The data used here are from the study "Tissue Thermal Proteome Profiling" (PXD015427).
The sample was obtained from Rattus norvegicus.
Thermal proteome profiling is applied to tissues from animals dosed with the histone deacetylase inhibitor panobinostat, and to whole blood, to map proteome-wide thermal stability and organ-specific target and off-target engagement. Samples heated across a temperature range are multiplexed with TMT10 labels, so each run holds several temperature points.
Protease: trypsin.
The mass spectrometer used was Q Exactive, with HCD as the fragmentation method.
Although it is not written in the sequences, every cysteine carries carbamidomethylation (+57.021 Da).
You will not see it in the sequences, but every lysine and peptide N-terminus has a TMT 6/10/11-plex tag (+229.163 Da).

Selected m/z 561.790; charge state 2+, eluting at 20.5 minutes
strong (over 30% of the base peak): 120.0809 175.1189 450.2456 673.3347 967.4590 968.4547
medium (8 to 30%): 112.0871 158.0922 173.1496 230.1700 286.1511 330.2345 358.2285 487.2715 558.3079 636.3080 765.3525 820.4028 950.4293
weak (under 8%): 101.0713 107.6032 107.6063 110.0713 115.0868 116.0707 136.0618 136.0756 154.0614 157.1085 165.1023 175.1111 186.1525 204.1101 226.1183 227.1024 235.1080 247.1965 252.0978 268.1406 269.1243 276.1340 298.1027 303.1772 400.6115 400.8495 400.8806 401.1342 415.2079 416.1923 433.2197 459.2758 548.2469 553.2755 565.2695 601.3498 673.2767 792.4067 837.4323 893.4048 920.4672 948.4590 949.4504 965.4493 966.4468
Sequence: QEADFQR
Chance of being right: 99%
Other possibilities: none in contention
Formula: C45[13C]4H76N13[15N]O16
Intensity explained: 69%
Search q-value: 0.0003
Observed mass: 1121.565 Da
Ions assigned:
175.1189: y1
303.1772: y2
450.2456: y3
565.2695: y4
636.3080: y5
765.3525: y6
358.2285: b1
487.2715: b2
558.3079: b3
673.3347: b4
820.4028: b5
948.4590: b6
157.1085: y1-H2O
158.0922: y1-NH3
286.1511: y2-NH3
433.2197: y3-NH3
548.2469: y4-NH3
330.2345: a1
459.2758: a2
792.4067: a5
920.4672: a6
553.2755: precursor-NH3++
276.1340: internal FQ
101.0713: immonium Q
112.0871: immonium R-NH3
120.0809: immonium F
230.1700: intact tag